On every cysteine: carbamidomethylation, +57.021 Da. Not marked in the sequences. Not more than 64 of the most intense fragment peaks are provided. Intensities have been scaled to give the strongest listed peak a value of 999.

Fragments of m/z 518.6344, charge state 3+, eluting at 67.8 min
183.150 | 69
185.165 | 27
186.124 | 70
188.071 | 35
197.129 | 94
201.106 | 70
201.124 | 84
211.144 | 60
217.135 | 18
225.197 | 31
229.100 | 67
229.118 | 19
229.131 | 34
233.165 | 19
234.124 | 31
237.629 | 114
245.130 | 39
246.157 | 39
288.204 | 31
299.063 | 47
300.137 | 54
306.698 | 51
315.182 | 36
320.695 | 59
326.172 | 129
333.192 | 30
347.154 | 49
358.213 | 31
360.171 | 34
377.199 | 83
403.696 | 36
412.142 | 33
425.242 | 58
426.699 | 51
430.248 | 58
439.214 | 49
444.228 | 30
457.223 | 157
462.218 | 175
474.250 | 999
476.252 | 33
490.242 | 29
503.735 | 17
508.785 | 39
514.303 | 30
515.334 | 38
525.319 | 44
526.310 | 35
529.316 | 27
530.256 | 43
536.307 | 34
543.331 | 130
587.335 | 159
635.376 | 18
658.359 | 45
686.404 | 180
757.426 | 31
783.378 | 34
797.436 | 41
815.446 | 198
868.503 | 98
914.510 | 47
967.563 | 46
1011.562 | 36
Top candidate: GKFPLPVEVIPMAR
Chance of being right: 0.99
Also possible: none close
Mods: none | Formula: C73H120N18O17S | Theoretical neutral mass: 1552.8800 Da | Mass error: +0.9 ppm | Matched intensity: 73% | Bond coverage: 11 of 13 | Measured neutral mass: 1552.881 Da | Cleavage: one end was not made by the enzyme | Residues whose order the peaks leave open: G1-K2, A13-R14
Labelled peaks: 183.150 PL-28 internal, 186.124 b2, 197.129 PV internal, 201.106 PM-28 internal, 211.144 PL internal, 217.135 FP-28 internal, 229.100 PM internal, 229.118 y4-17^2, 229.131 y2-17, 237.629 y4^2, 245.130 FP internal, 246.157 y2, 300.137 PMA internal, 315.182 b3-18, 320.695 b6^2, 326.172 PVE internal, 333.192 b3, 358.213 FPL internal, 360.171 y3-17, 377.199 y3, 425.242 PVEV internal, 430.248 b4, 457.223 y4-17, 474.250 y4, 515.334 a5, 525.319 b5-18, 536.307 PLPVE internal, 543.331 b5, 587.335 y5, 635.376 PLPVEV internal, 686.404 y6, 797.436 y7-18, 815.446 y7, 914.510 y8, 967.563 b9, 1011.562 y9

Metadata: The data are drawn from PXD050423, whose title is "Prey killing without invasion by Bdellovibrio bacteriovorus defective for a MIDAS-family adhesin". Sample details: organism: Escherichia coli prey with Bdellovibrio bacteriovorus predator; strain: B. bacteriovorus HD100 Δbd0875 on E. coli S17-1; material: empty bdelloplasts enriched by Percoll gradient; genotype: predator deletion of bd0875 (MIDAS adhesin). Peptides were produced with trypsin as the protease. The measurements used Q Exactive as the mass spectrometer and HCD for fragmentation.